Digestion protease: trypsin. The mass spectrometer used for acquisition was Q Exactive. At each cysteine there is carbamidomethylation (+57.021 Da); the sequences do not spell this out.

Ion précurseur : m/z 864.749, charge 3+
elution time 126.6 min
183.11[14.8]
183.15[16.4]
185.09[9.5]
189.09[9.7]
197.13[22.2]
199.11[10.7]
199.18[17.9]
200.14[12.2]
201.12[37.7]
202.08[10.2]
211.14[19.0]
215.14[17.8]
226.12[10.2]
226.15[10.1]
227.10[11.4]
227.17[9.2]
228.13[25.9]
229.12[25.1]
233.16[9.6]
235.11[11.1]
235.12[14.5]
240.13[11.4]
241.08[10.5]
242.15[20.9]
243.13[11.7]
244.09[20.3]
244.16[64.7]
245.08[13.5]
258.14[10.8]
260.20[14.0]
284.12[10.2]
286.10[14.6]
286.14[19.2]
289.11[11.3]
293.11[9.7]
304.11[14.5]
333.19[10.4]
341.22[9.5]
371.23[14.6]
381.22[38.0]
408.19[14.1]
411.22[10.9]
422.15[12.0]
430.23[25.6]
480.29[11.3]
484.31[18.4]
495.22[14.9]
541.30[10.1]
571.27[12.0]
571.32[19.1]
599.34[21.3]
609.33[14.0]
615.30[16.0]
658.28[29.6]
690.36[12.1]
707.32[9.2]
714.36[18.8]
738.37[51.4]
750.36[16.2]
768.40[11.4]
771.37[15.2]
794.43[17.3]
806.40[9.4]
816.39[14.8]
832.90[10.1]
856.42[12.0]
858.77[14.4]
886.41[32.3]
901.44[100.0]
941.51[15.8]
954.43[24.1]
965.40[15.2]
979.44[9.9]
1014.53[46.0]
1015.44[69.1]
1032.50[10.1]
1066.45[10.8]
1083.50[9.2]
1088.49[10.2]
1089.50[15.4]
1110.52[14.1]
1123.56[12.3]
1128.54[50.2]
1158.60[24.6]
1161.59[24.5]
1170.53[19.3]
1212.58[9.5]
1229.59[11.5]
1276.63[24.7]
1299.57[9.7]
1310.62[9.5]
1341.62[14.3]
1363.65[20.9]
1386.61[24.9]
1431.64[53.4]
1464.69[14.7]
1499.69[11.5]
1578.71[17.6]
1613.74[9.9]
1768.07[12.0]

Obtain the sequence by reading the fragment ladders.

The precursor appears at m/z 864.749 with charge 3+; its neutral mass is 2591.225 Da.

With water plus a proton (19.018) as the starting point, the y ladder from the C-terminus reads:
y2 244.16: +225.14 = possibly K + P
y3 381.22: +137.06 = H
y4 480.29: +99.07 = V
y5 609.33: +129.04 = E
y6 738.37: +129.04 = E
y7 901.44: +163.07 = Y
y8 1014.53: +113.09 = L/I
y9 1161.59: +147.06 = F
y10 1276.63: +115.04 = D
y11 1363.65: +87.02 = S
y12 1464.69: +101.04 = T
MH+ exceeds the last y ion by 1127.54, corresponding to a gap of unknown composition

The b ions, taken from the N-terminus, build up from a proton (1.007):
b? 371.23: +370.22 = a gap of unknown composition
b? 484.31: +113.08 = L/I
b? 599.34: +115.03 = D
b? 714.36: +115.02 = a gap consistent with D
b? 886.41: +172.05 = possibly D + G
b? 1015.44: +129.03 = E
b? 1128.54: +113.10 = L/I
b? 1229.59: +101.05 = T
b? 1431.64: +202.05 = possibly D + S
b? 1578.71: +147.07 = F

Together the steps give [370.22 Da]LD[115.02 Da][172.05 Da]ELTSDFLYEEVH[225.14 Da], with each open stretch written as its mass. L stands for leucine or isoleucine, which have the same mass.

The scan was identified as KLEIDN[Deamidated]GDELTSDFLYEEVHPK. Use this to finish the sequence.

Gap 370.22 -> KLE (370.222)
Gap 115.02 -> N[Deamidated] (115.027)
Gap 172.05 -> GD (172.048)
Gap 225.14 -> PK (225.148)
The whole peptide comes to 2591.228 Da, against 2591.225 measured.

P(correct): 95%
Peak assignments: TS internal at 189.09, LT-H2O internal at 197.13, ID-CO internal at 201.12, LT internal at 215.14, y2-H2O+ at 226.15, ID internal at 229.12, HP internal at 235.12, LE internal at 243.13, y2+ at 244.16, DE internal at 245.08, TSD-H2O internal at 286.10, YE internal at 293.11, TSD internal at 304.11, b3+ at 371.23, y3+ at 381.22, YEE internal at 422.15, y4+ at 480.29, b4+ at 484.31, EEVH internal at 495.22, b5+ at 599.34, y5+ at 609.33, b11++ at 615.30, b13-H2O++ at 707.32, b6+ at 714.36, y6+ at 738.37, b8+ at 886.41, y7+ at 901.44, y8+ at 1014.53, b9+ at 1015.44, b10-H2O+ at 1110.52, b10+ at 1128.54, y9+ at 1161.59, b11+ at 1229.59, y10+ at 1276.63, y11+ at 1363.65, b13+ at 1431.64, y12+ at 1464.69, b14+ at 1578.71